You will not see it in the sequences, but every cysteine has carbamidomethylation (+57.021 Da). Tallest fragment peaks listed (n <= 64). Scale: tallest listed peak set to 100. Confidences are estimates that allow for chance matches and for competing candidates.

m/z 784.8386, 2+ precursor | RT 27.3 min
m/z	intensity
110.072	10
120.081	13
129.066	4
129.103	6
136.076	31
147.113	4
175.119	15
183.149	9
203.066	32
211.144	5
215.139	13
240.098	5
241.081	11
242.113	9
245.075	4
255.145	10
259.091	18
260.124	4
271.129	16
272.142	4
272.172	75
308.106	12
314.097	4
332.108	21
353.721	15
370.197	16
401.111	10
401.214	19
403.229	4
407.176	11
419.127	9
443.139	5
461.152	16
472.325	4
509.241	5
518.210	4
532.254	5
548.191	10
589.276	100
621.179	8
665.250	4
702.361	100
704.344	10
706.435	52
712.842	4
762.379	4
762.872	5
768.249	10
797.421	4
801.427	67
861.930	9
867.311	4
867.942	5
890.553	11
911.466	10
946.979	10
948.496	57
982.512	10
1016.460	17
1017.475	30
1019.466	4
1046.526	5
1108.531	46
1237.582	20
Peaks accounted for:
175.119: y1+ +R
272.172: y2+ +P
401.214: y3+ +E
532.254: y4+ +M
589.276: y5+ +G
702.361: y6+ +L
801.427: y7+ +V
948.496: y8+ +F
1108.531: y9+ +C
1237.582: y10+ +E
203.066: b2+ +SD
332.108: b3+ +E
461.152: b4+ +E
621.179: b5+ +C
768.249: b6+ +F
867.311: b7+ +V
255.145: y2-NH3+
314.097: b3-H2O+
443.139: b4-H2O+
241.081: internal EE-H2O
245.075: internal DE
259.091: internal EE
308.106: internal CF
407.176: internal CFV
120.081: imm(F)
Potential peptides:
- SDEECFVLGMEPR (prob. 99%)
Modifications: only the fixed ones
Calculated mass: 1567.6647 Da
Mass error: -1.3 ppm
Matched intensity: 64%
Cleavages seen: 11 of 12
Organism: Homo sapiens

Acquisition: Sampled organism(s): Homo sapiens. Conditions of this sample: run type: fraction series; strain: Hep3B; material: cells; health: hepatocellular carcinoma; method: Q Exactive, data-dependent LC-MS/MS; fraction: fraction 21. Peptides were fragmented with HCD.